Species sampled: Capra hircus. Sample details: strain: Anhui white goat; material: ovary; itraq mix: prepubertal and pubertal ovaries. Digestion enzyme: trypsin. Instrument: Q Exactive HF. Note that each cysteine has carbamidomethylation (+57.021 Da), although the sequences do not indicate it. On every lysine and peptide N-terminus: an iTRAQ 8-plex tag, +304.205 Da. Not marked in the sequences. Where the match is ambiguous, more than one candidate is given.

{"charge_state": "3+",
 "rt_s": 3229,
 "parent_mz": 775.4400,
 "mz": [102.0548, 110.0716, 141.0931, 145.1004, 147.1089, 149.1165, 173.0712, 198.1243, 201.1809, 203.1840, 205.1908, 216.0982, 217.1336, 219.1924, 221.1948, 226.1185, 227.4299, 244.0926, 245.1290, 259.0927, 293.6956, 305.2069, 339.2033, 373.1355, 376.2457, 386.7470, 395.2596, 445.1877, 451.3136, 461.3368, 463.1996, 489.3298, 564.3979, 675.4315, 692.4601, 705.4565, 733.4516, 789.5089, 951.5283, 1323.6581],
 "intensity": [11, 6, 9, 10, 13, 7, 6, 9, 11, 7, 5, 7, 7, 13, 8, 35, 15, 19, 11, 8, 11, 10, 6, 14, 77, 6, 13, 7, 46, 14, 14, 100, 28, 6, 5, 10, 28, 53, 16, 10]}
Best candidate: ALPFW[Dioxidation]NEEIVPQIK
How sure: high
Next best: none
Mods: dioxidation on W5
Error: -2.4 ppm
Bonds covered: 9 of 13
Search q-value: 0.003
Precursor neutral mass: 2323.298 Da
Order taken from the database: P3-F4, N6-E8, I9-V10
Peaks accounted for:
- 451.31: y1
- 564.40: y2
- 692.46: y3
- 789.51: y4
- 395.26: y4^2
- 376.25: b1
- 489.33: b2
- 733.45: b4
- 951.53: b5
- 1323.66: b8
- 675.43: y3-NH3
- 386.75: y4-NH3^2
- 461.34: a2
- 705.46: a4
- 198.12: int PQ-CO
- 216.10: int NE-CO
- 217.13: int PF-CO
- 226.12: int PQ
- 244.09: int NE
- 245.13: int PF
- 259.09: int EE
- 339.20: int PQI
- 373.14: int NEE
- 102.05: imm. E